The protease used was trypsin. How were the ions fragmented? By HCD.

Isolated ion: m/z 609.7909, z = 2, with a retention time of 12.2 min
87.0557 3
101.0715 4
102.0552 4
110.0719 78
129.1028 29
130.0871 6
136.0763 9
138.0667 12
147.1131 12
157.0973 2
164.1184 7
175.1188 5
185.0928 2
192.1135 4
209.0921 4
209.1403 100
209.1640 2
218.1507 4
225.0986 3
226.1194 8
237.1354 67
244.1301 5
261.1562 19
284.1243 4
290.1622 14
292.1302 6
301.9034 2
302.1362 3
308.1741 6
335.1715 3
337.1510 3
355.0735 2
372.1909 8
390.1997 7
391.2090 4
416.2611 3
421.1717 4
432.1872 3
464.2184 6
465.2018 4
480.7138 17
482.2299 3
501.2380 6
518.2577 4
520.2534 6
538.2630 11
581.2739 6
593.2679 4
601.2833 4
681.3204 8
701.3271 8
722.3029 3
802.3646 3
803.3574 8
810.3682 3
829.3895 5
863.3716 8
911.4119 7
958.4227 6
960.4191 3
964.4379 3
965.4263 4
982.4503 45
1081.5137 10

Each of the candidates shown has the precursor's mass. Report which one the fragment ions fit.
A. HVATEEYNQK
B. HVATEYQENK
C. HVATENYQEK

Selected: B, HVATEYQENK.

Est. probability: 99%
Fragment ions:
87.0557,imm. N
101.0715,imm. Q
102.0552,imm. E
110.0719,imm. H
129.1028,y1-18
130.0871,y1-17
136.0763,imm. Y
147.1131,y1
209.1403,a2
237.1354,b2
244.1301,y2-17
261.1562,y2
284.1243,ATE-18 internal
290.1622,b3-18
292.1302,YQ internal
302.1362,ATE internal
308.1741,b3
372.1909,y3-18
390.1997,y3
391.2090,b4-18
421.1717,EYQ internal
465.2018,ATEY internal
518.2577,y4
520.2534,b5-18
538.2630,b5
601.2833,parent-17^2
681.3204,y5
701.3271,b6
810.3682,y6
829.3895,b7
911.4119,y7
958.4227,b8
964.4379,y8-18
965.4263,y8-17
982.4503,y8
1081.5137,y9